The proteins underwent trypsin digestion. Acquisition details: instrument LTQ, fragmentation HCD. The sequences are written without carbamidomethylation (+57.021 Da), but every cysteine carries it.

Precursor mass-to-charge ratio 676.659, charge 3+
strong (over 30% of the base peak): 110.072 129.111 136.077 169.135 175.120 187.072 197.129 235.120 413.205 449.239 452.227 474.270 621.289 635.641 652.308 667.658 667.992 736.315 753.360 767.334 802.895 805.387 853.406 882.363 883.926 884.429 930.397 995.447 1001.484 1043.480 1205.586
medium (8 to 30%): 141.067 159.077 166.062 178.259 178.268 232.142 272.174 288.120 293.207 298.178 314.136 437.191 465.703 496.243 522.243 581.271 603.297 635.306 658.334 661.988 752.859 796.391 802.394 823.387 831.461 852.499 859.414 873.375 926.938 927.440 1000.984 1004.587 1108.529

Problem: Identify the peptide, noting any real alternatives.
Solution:
1. TTEIASGYPLLDDAEGYGR, probability 99%

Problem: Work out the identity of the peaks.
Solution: 136.077 (imm. Y) | 175.120 (y1) | 232.142 (y2) | 314.136 (b3-H2O) | 452.227 (y4) | 581.271 (y5) | 603.297 (b6) | 652.308 (y6) | 767.334 (y7) | 823.387 (b8) | 882.363 (y8) | 995.447 (y9) | 1108.529 (y10) | 1205.586 (y11)

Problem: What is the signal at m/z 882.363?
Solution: It is y8 at m/z 882.363: the last 8 residues (DDAEGYGR), charge 1+.

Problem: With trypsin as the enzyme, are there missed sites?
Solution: No, none.

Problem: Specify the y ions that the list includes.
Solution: y1, y2, y4, y5, y6, y7, y8, y9, y10 and y11.